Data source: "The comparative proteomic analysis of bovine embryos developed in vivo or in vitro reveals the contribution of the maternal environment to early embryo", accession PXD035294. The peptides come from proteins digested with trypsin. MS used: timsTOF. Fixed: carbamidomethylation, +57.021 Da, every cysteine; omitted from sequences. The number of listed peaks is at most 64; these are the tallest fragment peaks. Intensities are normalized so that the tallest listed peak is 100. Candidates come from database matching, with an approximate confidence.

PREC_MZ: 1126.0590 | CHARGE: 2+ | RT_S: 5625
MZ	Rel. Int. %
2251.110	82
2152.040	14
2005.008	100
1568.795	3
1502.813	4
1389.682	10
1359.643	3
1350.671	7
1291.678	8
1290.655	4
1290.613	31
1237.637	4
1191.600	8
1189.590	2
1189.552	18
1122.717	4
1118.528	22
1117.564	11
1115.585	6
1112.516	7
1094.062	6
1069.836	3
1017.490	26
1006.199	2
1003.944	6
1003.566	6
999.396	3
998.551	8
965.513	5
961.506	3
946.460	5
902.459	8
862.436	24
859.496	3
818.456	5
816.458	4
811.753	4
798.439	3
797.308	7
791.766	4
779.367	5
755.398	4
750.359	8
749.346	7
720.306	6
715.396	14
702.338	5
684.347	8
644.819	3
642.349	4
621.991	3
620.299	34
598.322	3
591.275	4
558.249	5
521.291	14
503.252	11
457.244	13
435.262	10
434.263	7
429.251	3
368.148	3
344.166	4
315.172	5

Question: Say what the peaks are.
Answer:
mz,ion
434.263,y4
521.291,y5
684.347,y6
755.398,y7
902.459,y8
1017.490,y9
1118.528,y10
1189.590,y11
1290.613,y12
1389.682,y13
2005.008,y18
2152.040,y19
344.166,b3
457.244,b4
620.299,b5
749.346,b6
862.436,b7
961.506,b8
798.439,b7-CH4SO
998.551,b9-CH4SO
1115.585,b10-H2O
429.251,a4
1094.062,prec-CH4SO++
1117.564,prec-NH3++
2251.110,prec
503.252,internal PLYE
715.396,internal PLYELV

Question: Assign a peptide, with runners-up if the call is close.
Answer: VM(ox)PLYELVTATDFAYSSTVK
Probability correct: 0.99
Other candidates: n/a

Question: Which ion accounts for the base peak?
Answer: The annotation at m/z 2005.008 is y18, which stands for the last 18 residues (PLYELVTATDFAYSSTVK), charge 1+.

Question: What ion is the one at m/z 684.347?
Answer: m/z 684.347 represents y6, namely the last 6 residues (YSSTVK), charge 1+.

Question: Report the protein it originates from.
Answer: Complement component C8 beta chain (C8B, F1N102), residues 467 to 486.

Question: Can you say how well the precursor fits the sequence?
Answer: Computed m/z 1126.0638, giving -4.2 ppm error.